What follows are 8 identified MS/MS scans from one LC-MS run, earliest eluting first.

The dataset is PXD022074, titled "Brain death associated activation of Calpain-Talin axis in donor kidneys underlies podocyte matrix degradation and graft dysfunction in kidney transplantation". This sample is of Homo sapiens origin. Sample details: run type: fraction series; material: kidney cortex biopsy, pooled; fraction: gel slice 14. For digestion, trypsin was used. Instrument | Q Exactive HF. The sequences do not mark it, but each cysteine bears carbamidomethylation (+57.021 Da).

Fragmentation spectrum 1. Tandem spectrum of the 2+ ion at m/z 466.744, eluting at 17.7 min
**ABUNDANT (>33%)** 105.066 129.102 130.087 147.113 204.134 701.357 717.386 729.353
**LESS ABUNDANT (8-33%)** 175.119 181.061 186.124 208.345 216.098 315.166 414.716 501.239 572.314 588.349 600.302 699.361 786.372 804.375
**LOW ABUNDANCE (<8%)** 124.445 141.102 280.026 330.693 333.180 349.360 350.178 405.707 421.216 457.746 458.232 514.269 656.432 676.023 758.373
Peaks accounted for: y1 (147.113) | y2 (204.134) | y3 (333.180) | y5 (588.349) | y6 (717.386) | b2 (216.098) | b4 (501.239) | b5 (600.302) | b6 (729.353) | b7 (786.372) | y1-H2O (129.102) | y1-NH3 (130.087) | y2-H2O (186.124) | y3-H2O (315.166) | y7-NH3²⁺ (414.716) | a5 (572.314) | a6 (701.357) | prec-H2O²⁺ (457.746) | prec-NH3²⁺ (458.232)
What it could be: {"SQERVEGK": "99%"}
Formula: C37H65N13O15; Cleavages seen: 6 of 7; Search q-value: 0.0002; Protein: Argininosuccinate synthase (ASS1, P00966); Location: 341-348; Protein's organism: Homo sapiens

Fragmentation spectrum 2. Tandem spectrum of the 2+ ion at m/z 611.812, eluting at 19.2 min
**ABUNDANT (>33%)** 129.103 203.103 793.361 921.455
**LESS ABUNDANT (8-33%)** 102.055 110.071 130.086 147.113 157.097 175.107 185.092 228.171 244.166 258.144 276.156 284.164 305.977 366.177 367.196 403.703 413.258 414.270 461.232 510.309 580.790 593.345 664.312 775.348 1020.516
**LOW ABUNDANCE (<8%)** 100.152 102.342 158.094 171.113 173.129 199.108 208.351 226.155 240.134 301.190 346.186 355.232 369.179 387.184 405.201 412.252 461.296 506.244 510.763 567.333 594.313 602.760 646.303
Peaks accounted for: y1 (147.113) | y2 (276.156) | y3 (405.201) | y4 (506.244) | y6 (664.312) | y7 (793.361) | y8 (921.455) | y8²⁺ (461.232) | y9 (1020.516) | y9²⁺ (510.763) | b2 (203.103) | y1-H2O (129.103) | y1-NH3 (130.086) | y2-H2O (258.144) | y3-H2O (387.184) | y6-H2O (646.303) | y7-H2O (775.348) | b2-H2O (185.092) | b3-H2O (284.164) | b4-H2O (412.252) | a2 (175.107) | internal VK (228.171) | imm. E (102.055)
What it could be: {"TTVKESATEEK": "99%"}
Formula: C50H87N13O22; Cleavages seen: 8 of 10; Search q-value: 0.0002; Protein: Dynactin subunit 2 (DCTN2, Q13561); Location: 122-132; Protein's organism: Homo sapiens

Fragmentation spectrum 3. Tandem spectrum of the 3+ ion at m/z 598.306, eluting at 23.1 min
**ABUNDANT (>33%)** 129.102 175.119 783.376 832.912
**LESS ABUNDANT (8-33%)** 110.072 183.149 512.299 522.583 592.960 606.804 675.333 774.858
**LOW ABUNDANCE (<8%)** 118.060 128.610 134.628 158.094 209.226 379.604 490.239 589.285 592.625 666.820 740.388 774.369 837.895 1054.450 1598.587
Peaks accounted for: y1 (175.119) | y4 (512.299) | y11²⁺ (606.804) | y12²⁺ (675.333) | y14²⁺ (783.376) | y14³⁺ (522.583) | y15²⁺ (832.912) | y1-NH3 (158.094) | y12-NH3²⁺ (666.820) | y14-H2O²⁺ (774.369) | y14-NH3²⁺ (774.858) | prec-NH3³⁺ (592.625) | imm. H (110.072)
What it could be: {"KVSEHSGGRDLDSLHR": "90%"}
Formula: C73H121N27O26; Cleavages seen: 6 of 15; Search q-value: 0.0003; Protein: Thioredoxin domain-containing protein 5 (TXNDC5, Q8NBS9); Location: 407-422; Protein's organism: Homo sapiens

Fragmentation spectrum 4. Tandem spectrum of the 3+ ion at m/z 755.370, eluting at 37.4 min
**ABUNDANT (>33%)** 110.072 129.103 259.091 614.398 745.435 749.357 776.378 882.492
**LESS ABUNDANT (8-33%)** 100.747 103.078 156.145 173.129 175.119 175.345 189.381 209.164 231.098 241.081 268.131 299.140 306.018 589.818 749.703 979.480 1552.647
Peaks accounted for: y1 (175.119) | y6 (614.398) | y7 (745.435) | y8 (882.492) | y13²⁺ (776.378) | b2 (259.091) | b2-H2O (241.081) | a2 (231.098) | prec-H2O³⁺ (749.357) | prec-NH3³⁺ (749.703) | imm. H (110.072)
What it could be: {"EEVNQIHEDCKHMGLLVGR": "90%"}
Formula: C94H154N30O31S2; Cleavages seen: 6 of 18; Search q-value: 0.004; Protein: Alanine--glyoxylate aminotransferase 2, mitochondrial (AGXT2, Q9BYV1); Location: 455-473; Protein's organism: Homo sapiens

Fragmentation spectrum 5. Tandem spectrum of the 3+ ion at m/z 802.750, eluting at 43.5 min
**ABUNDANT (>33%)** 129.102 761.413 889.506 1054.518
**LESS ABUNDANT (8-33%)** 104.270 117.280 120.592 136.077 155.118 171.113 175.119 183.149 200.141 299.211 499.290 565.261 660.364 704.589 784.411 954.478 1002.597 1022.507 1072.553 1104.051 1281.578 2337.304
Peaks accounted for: y1 (175.119) | y6 (660.364) | y7 (761.413) | y8 (889.506) | y9 (1002.597) | y16²⁺ (954.478) | y18²⁺ (1054.518) | y19²⁺ (1104.051) | b2 (200.141) | b3 (299.211) | b5 (499.290) | internal AV (171.113)
What it could be: {"KAVAEIEEM(ox)CNILKTEGVTVR": "90%"}
Formula: C101H176N28O35S2; Cleavages seen: 8 of 20; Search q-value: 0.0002; Protein: Glycine amidinotransferase, mitochondrial (GATM, P50440); Location: 122-142; Protein's organism: Homo sapiens

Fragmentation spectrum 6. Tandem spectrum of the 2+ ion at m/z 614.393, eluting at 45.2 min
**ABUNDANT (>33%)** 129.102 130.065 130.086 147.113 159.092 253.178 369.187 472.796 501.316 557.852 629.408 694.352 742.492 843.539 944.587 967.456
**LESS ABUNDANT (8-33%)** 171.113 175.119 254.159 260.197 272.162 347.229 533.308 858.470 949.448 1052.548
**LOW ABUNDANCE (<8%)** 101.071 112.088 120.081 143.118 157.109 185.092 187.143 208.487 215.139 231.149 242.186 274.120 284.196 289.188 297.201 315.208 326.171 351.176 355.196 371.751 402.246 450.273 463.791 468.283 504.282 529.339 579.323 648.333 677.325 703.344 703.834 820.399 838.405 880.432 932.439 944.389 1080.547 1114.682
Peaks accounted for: y1 (175.119) | y3 (402.246) | y4 (501.316) | y5 (629.408) | y5²⁺ (315.208) | y6 (742.492) | y6²⁺ (371.751) | y7 (843.539) | y8 (944.587) | y8²⁺ (472.796) | y9²⁺ (529.339) | y10 (1114.682) | y10²⁺ (557.852) | b2 (171.113) | b3 (284.196) | y1-H2O (157.109) | y8-H2O²⁺ (463.791) | b5-H2O (468.283) | a2 (143.118) | internal GIT (272.162) | imm. R-NH3 (112.088)
What it could be: {"LGITTIKVNIR": "99%"}
Formula: C55H102N16O15; Cleavages seen: 9 of 10; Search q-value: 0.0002; Protein: Glycine amidinotransferase, mitochondrial (GATM, P50440); Location: 386-396; Protein's organism: Homo sapiens
Likely also present: RPDPIDWSLK, 2+, precursor 613.83. Ions: y1 (147.113) | b2 (254.159) | y2 (260.197) | y3 (347.229) | b3 (369.187) | y4 (533.308) | b5 (579.323) | y5 (648.333) | b6 (694.352) | y7 (858.470) | b7 (880.432) | b8 (967.456) | b9 (1080.547)

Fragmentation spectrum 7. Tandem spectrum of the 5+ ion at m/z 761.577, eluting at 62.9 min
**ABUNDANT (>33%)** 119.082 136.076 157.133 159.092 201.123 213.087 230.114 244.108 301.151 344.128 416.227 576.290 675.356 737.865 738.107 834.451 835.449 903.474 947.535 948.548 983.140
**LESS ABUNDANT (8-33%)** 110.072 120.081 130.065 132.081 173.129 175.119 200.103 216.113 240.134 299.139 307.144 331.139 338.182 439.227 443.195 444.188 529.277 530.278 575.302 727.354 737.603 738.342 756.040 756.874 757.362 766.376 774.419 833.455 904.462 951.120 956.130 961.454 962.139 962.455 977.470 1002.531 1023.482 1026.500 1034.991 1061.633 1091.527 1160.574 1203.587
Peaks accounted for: y1 (175.119) | y2 (338.182) | y3 (439.227) | y4 (576.290) | y5 (675.356) | y6 (774.419) | y7 (903.474) | y8 (1002.531) | y16²⁺ (961.454) | y17²⁺ (1034.991) | y18²⁺ (1091.527) | y20²⁺ (1203.587) | y25³⁺ (983.140) | b2 (201.123) | b3-H2O (240.134) | b7-NH3 (727.354) | a2 (173.129) | internal TQA (301.151) | internal SGW (331.139) | internal PDM (344.128) | internal PDMV (443.195) | imm. H (110.072) | imm. F (120.081) | imm. Y (136.076) | imm. W (159.092)
What it could be: {"ISGWTQALPDMVVSHLFGKEEM(ox)QSNVEVVHTYR": "90%"}
Formula: C168H259N45O52S2; Cleavages seen: 14 of 32; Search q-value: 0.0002; Protein: Protein NDRG1 (NDRG1, Q92597); Location: 180-212; Protein's organism: Homo sapiens

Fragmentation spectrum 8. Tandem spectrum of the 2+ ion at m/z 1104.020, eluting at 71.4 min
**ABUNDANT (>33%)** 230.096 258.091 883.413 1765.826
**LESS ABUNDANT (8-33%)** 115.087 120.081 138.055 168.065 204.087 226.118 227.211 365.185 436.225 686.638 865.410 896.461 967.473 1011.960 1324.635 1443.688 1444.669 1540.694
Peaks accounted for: y3 (365.185) | y4 (436.225) | y8 (896.461) | y9 (967.473) | y12 (1324.635) | y14 (1540.694) | y16 (1765.826) | y18²⁺ (1011.960) | b8 (883.413) | internal PQ (226.118) | internal PC-CO (230.096) | internal PC (258.091) | imm. F (120.081)
What it could be: {"LAPCPQSEEDLAALFEASMK": "90%"}
Formula: C95H151N23O33S2; Cleavages seen: 8 of 19; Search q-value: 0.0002; Protein: Hydroxyacid-oxoacid transhydrogenase, mitochondrial (ADHFE1, Q8IWW8); Location: 446-465; Protein's organism: Homo sapiens